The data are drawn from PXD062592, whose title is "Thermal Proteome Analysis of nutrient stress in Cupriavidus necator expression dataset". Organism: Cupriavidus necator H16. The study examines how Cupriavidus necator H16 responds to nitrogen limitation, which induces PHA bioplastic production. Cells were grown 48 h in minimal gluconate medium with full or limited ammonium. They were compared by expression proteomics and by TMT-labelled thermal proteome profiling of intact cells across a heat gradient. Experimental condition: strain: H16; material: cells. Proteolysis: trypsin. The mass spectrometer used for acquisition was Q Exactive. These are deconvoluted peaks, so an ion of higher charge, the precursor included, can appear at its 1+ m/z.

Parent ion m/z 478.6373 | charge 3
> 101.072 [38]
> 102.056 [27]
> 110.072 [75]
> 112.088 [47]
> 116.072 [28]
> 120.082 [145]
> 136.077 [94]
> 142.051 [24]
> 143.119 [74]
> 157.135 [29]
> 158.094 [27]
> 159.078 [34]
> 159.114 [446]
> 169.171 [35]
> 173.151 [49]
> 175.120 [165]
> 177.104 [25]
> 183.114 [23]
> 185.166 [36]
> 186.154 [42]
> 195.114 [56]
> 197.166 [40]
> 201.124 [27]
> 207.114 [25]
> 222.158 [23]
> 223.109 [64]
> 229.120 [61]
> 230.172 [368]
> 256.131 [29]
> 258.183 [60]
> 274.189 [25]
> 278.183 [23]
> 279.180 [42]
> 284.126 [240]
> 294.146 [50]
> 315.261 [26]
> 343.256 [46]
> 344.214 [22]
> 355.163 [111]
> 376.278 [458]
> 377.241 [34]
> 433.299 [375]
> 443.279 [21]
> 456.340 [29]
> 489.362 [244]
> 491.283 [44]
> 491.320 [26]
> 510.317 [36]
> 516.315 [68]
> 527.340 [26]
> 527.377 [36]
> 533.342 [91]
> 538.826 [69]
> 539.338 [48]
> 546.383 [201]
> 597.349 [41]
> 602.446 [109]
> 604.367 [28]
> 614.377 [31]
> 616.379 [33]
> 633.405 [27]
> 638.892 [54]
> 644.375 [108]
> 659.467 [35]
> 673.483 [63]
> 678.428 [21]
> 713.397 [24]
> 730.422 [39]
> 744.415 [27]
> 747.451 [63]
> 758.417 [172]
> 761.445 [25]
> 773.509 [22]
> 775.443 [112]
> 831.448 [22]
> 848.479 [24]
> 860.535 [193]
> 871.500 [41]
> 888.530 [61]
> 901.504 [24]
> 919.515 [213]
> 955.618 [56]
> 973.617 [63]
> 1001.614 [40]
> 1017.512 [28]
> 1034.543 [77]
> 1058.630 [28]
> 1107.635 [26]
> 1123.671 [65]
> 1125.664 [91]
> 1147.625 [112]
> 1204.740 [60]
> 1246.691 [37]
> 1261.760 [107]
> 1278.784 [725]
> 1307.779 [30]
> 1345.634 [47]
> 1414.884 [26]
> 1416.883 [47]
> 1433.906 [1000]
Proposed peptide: (tmt)-FRQNLLGK(tmt)
Conf.: almost certain
Other contenders: nothing close
Modified residues: a TMT 6/10/11-plex tag on the N-terminus and a TMT 6/10/11-plex tag on K8
Calculated mass: 1432.8920 Da
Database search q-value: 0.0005
Protein match: DNA-directed RNA polymerase subunit beta' (rpoC, Q0K607)
Position in protein: 339-346
Residues the ladder does not order: none
Labelled peaks: {"Imm-Q": 101.072, "Imm-R-NH3": 112.088, "Imm-F": 120.082, "whole tag": 230.172, "y1": 376.278, "b1": 377.241, "y2": 433.299, "b2-NH3": 516.315, "b2": 533.342, "y3": 546.383, "a3": 633.405, "b3-NH3": 644.375, "y4": 659.467, "a4": 747.451, "b4-NH3": 758.417, "y5": 773.509, "b4": 775.443, "a5": 860.535, "b5-NH3": 871.500, "b5": 888.530, "a6": 973.617, "b6": 1001.614, "b7": 1058.630, "precursor": 1433.906}